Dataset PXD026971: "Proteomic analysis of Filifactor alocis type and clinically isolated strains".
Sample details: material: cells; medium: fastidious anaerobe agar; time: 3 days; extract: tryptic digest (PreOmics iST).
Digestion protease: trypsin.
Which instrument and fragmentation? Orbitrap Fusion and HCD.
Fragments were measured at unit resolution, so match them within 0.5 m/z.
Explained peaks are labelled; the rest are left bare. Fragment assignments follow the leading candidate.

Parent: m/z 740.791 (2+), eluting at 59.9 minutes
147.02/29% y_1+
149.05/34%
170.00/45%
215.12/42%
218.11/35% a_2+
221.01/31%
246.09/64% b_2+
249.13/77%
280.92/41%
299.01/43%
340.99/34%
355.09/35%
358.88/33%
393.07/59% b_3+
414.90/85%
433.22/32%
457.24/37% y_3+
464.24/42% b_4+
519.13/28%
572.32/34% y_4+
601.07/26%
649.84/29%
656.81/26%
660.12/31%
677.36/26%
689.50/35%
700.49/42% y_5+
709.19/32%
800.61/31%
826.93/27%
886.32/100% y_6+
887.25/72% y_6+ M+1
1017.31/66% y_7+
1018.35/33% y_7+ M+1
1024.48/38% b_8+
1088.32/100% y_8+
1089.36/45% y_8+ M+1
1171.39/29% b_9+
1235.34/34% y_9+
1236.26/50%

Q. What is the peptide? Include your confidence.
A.
1) NMM[+15.9949]AMWQDM[+15.9949]YK | 99%

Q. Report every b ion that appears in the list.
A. b2, b3, b4, b8 and b9.